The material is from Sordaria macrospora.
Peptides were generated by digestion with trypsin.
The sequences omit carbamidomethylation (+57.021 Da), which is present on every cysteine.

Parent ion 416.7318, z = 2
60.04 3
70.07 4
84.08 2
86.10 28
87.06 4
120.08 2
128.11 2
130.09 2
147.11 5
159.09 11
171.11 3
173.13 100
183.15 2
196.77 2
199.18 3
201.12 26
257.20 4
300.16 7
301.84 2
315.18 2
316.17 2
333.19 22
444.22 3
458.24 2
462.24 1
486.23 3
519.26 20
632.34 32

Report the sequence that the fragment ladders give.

The precursor has m/z 416.7318 and charge 2+, which gives a neutral mass of 831.449 Da.

y series read C-terminus first; origin at water plus a proton (19.018):
y1 147.11: +128.09 = K
y2 333.19: +186.08 = W
y3 462.24: +129.05 = E
y4 519.26: +57.02 = G
y5 632.34: +113.08 = L/I
Last y ion to MH+: 200.12 = a mass that would fit L/I + S, or T + V

Result: (200.12 Da)LGEWK, incomplete where a mass is shown. L = Leu or Ile.

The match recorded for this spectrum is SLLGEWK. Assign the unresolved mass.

The gap of 200.12 is SL, calculated 200.116.
Peptide mass: 831.449 Da (calculated).

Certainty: almost certain
Peak annotations:
- 60.04: a1
- 84.08: K-NH3 immonium
- 86.10: L/I immonium
- 130.09: y1-NH3
- 147.11: y1
- 159.09: W immonium
- 171.11: internal LG
- 173.13: a2
- 201.12: b2
- 300.16: internal LGE
- 315.18: y2-H2O
- 316.17: y2-NH3
- 333.19: y2
- 444.22: y3-H2O
- 462.24: y3
- 486.23: internal LGEW
- 519.26: y4
- 632.34: y5